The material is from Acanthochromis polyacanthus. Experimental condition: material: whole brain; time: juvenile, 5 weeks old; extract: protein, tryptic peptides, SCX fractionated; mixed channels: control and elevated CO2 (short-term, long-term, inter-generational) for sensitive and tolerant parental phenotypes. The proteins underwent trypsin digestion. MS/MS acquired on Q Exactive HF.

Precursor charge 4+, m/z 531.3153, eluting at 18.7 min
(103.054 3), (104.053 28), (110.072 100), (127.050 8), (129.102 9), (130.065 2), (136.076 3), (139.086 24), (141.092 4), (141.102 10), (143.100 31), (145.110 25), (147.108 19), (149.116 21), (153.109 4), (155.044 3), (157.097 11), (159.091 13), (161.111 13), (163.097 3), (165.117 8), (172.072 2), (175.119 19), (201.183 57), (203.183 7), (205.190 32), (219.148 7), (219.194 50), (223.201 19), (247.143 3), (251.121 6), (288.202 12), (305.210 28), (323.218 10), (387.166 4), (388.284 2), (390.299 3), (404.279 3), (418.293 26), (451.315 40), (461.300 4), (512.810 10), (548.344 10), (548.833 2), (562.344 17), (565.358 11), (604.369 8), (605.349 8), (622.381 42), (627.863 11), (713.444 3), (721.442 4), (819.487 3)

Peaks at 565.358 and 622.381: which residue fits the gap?
Gap of 57.023 observed, consistent with residue mass 57.021 for glycine (G).

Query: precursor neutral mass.
Applying (m/z − 1.00728) × 4 yields 2121.232 Da.

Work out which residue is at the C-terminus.
Lysine (K).

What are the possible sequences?
1. (itraq8)-TK(itraq8)EGVMFVGNK(itraq8) - confident

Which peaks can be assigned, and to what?
y1: 451.32
y2: 565.36
y3: 622.38
y4: 721.44
b4++: 512.81
b5++: 562.34
b6++: 627.86
y3-H2O: 604.37
y3-NH3: 605.35
immonium M: 104.05
tag ion: 305.21

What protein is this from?
Beta-synuclein (A0A3Q1EPJ9), residues 75 to 85 (other genes whose proteins hold it: 1).